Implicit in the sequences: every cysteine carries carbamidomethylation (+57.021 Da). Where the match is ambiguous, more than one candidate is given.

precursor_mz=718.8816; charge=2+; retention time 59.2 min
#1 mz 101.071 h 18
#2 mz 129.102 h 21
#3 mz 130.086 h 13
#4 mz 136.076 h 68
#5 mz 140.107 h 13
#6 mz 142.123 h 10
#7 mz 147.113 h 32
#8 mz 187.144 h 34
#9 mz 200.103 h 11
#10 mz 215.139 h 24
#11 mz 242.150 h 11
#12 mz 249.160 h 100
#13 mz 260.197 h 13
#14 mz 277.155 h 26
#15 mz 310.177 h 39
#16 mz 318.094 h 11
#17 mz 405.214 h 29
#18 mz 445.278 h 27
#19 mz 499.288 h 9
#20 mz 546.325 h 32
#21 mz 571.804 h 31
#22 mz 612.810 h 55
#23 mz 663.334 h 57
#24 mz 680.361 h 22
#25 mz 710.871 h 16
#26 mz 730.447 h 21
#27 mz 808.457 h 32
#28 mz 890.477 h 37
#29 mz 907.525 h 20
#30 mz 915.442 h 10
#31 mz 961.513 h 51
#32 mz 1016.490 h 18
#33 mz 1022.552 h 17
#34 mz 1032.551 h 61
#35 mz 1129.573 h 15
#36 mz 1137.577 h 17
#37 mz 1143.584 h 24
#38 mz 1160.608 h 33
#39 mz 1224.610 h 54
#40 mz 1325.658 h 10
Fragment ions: 147.113: y1, 260.197: y2, 445.278: y4, 546.325: y5, 730.447: y6, 890.477: y7, 961.513: y8, 1032.551: y9, 1160.608: y10, 277.155: b2, 405.214: b3, 129.102: y1-H2O, 130.086: y1-NH3, 1143.584: y10-NH3, 571.804: y10-H2O 2+, 249.160: a2, 200.103: internal QA, 242.150: internal IQ, 101.071: Imm-Q, 136.076: Imm-Y
Call: YIQAACK[+56.0262]TGQIK
Estimated probability: 90%
Close rivals: nothing close
Molecular formula: C63H105N17O19S
Precursor error: -0.5 ppm
Explained intensity: 58%
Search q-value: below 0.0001
Precursor neutral mass: 1435.749 Da
Residues whose order the peaks leave open: Y1-I2, G9-Q10

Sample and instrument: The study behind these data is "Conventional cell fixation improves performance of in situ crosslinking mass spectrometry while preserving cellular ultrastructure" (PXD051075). The study covers Escherichia coli and Homo sapiens. The sample: strain: A549; material: cells; treatment: 4% formaldehyde fixation; dose: 1 mM labeling reagent; time: 30 min labeling; medium: Ham's F-12K with 10% FBS. The protein sample was treated with trypsin for digestion. The measurements used Orbitrap Eclipse as the mass spectrometer and HCD for fragmentation.